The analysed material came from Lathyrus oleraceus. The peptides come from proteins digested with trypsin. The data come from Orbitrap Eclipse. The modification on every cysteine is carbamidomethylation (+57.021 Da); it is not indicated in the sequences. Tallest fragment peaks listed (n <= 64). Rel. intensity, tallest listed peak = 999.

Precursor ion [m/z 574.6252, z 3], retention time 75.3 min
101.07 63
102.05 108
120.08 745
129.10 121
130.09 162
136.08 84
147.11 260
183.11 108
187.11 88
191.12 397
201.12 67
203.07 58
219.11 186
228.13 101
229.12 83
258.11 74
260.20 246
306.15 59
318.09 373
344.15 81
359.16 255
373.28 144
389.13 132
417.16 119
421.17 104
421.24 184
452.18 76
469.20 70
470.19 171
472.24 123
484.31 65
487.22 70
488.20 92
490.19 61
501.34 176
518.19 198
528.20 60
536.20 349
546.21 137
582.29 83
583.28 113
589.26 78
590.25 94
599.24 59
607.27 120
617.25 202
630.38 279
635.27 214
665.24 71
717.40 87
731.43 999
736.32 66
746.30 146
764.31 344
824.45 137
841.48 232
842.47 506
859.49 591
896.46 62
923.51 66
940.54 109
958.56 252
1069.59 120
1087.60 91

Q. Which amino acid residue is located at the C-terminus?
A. K (lysine).

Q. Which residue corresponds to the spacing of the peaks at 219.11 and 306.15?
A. Subtraction gives 87.04, which matches the residue mass of serine (S) (87.03).

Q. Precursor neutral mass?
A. From (m/z − 1.00728) × 3 we get 1720.854 Da.

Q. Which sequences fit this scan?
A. FASDDVEVQTEQILK [high]

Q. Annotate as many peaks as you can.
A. y1 (147.11), y2 (260.20), y3 (373.28), y4 (501.34), y5 (630.38), y6 (731.43), y7 (859.49), y8 (958.56), y9 (1087.60), b2 (219.11), b3 (306.15), b4 (421.17), b5 (536.20), b6 (635.27), b7 (764.31), y1-18 (129.10), y1-17 (130.09), y4-17 (484.31), y7-18 (841.48), y7-17 (842.47), y7-18^2 (421.24), y8-18 (940.54), y9-18 (1069.59), b5-18 (518.19), b6-18 (617.25), b7-18 (746.30), a2 (191.12), a6 (607.27), a7 (736.32), internal VE-28 (201.12), internal SD (203.07), internal VQ (228.13), internal VE (229.12), internal EQ (258.11), internal SDD (318.09), internal DVE (344.15), internal QTE (359.16), internal ASDD (389.13), internal SDDV (417.16), internal TEQI (472.24), internal QTEQ (487.22), Imm-Q (101.07), Imm-E (102.05), Imm-F (120.08)

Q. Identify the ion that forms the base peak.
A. What appears at m/z 731.43 is y6, namely the last 6 residues (TEQILK), charge 1+.

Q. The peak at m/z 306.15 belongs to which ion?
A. m/z 306.15 is labelled b3, which refers to the first 3 residues (FAS), charge 1+.

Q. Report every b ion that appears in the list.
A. b2, b3, b4, b5, b6 and b7.